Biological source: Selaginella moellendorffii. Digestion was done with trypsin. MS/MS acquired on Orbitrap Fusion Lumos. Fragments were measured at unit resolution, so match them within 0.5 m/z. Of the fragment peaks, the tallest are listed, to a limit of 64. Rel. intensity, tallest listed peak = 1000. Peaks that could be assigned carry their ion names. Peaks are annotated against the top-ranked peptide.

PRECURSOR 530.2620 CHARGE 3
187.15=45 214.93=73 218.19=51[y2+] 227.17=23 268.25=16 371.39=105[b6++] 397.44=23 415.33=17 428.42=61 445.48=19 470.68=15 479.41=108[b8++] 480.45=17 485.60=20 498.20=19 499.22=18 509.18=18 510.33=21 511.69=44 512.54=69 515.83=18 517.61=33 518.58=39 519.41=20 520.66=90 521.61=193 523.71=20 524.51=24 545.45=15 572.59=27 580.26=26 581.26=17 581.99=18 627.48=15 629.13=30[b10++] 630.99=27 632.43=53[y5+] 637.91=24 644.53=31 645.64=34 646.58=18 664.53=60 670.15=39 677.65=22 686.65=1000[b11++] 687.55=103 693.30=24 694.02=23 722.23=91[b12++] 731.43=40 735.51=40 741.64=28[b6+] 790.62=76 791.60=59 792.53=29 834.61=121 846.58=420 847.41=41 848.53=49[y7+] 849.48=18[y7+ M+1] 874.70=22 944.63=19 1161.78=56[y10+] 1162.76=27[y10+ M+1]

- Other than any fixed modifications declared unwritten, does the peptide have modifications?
  No, none to report.

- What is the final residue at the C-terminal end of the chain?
  The residue is lysine (K).

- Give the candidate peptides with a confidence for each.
  RRDPTDTDWLDAK
Match confidence: firm

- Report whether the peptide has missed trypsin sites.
  Total missed: 2 (after R1 and R2).

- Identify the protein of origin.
  Tyrosinase copper-binding domain-containing protein (SELMODRAFT_164684, D8QTP9), residues 386 to 398; it is shared, with other genes numbering 1.

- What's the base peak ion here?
  m/z 686.65 = b11++; the first 11 residues (RRDPTDTDWLD), charge 2+.

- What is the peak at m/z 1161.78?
  What appears at m/z 1161.78 is y10+, namely the last 10 residues (PTDTDWLDAK), charge 1+.